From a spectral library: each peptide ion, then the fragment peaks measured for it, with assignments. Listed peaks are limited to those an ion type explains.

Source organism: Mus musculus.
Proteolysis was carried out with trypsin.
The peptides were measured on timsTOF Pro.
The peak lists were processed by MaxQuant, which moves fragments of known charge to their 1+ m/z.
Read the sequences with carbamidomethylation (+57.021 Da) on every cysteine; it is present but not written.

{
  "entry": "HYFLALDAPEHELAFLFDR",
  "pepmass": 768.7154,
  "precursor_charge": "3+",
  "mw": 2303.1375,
  "peak_list": {"273.131": [5, "a2"], "301.125": [10, "b2"], "332.198": [2, "internal FLA"], "380.192": [2, "internal HEL"], "430.182": [5, "b3-H2O"], "448.191": [4, "b3"], "533.266": [3, "y4-NH3"], "550.298": [2, "y4"], "561.274": [3, "b4"], "632.317": [5, "b5"], "697.360": [6, "y5"], "860.428": [12, "b7"], "881.479": [9, "y7"], "931.464": [2, "b8"], "1010.524": [7, "y8"], "1147.586": [7, "y9"], "1157.569": [4, "b10"], "1276.628": [3, "y10"], "1294.617": [4, "b11"], "1373.675": [25, "y11"], "1423.662": [10, "b12"], "1444.725": [16, "y12"], "1559.748": [5, "y13"], "1672.809": [5, "y14"], "1743.872": [7, "y15"], "2004.020": [32, "y17"], "2167.082": [17, "y18"], "2304.143": [100, "prec"]}
}
Match probability: 0.99

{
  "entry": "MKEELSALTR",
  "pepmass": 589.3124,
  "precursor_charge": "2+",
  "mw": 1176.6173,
  "peak_list": {"259.094": [2, "internal EE"], "260.144": [3, "b2"], "371.170": [1, "b3-H2O"], "372.176": [2, "internal EEL"], "372.230": [2, "y3-NH3"], "387.184": [3, "internal KEE"], "389.183": [4, "b3"], "389.247": [5, "y3"], "460.288": [4, "y4"], "501.193": [2, "b4-NH3"], "502.260": [3, "b9^2"], "518.223": [3, "b4"], "547.316": [31, "y5"], "660.403": [39, "y6"], "718.341": [2, "b6"], "771.429": [2, "y7-H2O"], "789.383": [1, "b7"], "789.444": [49, "y7"], "900.480": [7, "y8-H2O"], "902.453": [2, "b8"], "918.488": [100, "y8"], "1046.581": [43, "y9"], "1177.615": [69, "prec"]}
}
Match probability: 0.99